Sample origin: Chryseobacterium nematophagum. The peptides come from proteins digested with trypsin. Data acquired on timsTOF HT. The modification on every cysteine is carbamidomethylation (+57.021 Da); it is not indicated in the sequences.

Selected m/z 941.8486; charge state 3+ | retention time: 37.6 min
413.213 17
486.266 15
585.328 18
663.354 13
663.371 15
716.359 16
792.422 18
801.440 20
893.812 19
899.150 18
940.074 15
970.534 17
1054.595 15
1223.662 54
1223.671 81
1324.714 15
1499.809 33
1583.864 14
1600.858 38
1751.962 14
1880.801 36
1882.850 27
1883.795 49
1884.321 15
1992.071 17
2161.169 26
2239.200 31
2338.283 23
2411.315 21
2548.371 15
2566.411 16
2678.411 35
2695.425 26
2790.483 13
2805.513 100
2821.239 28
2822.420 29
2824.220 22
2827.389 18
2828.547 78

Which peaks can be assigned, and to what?
413.213 -> y3 +HEK, 663.354 -> y5 +HI, 970.534 -> y8 +HAV, 1223.662 -> y11 +PGV, 1324.714 -> y12 +T, 1751.962 -> y16, 1054.595 -> y19^2 +KLD, 2239.200 -> y20 +M, 2338.283 -> y21 +V, 2566.411 -> y23 +EV, 2695.425 -> y24 +E, 899.150 -> y24^3, 585.328 -> b5, 716.359 -> b6 +M, 1499.809 -> b13, 1600.858 -> b14 +T, 2161.169 -> b20, 2411.315 -> b22 +HI, 2548.371 -> b23 +H, 2678.411 -> y24-17, 1583.864 -> b14-17, 792.422 -> b14-17^2

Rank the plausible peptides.
1. KEEVVMKLDVTNLTPGVHAVHIHEK (99%)